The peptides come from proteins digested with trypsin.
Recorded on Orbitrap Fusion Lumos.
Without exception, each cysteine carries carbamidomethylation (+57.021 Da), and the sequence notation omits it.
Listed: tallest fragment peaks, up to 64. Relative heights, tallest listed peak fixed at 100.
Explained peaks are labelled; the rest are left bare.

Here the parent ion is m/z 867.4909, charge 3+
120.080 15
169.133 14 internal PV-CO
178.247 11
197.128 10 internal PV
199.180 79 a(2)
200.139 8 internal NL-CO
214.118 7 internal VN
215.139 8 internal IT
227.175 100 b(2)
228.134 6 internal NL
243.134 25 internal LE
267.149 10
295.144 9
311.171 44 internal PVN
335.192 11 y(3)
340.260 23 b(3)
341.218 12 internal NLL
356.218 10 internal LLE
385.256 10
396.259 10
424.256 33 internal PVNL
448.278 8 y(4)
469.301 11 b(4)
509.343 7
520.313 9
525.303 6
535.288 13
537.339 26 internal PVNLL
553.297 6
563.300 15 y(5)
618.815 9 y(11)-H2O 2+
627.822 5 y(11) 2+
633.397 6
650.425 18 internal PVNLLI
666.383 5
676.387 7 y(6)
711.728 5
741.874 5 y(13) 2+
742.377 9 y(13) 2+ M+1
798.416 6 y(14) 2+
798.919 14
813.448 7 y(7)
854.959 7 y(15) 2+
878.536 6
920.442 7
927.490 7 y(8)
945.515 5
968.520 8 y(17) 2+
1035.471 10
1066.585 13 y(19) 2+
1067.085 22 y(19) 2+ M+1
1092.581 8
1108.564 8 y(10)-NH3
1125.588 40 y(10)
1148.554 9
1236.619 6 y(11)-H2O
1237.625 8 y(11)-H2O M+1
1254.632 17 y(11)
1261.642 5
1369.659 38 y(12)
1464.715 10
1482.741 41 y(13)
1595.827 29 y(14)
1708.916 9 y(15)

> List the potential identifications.
LLLEPVNLLILDEPTNHLDITSK
Probability correct: 0.99

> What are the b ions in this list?
b2, b3 and b4.

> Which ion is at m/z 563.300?
The ion at m/z 563.300 is y(5), corresponding to the last 5 residues (DITSK), charge 1+.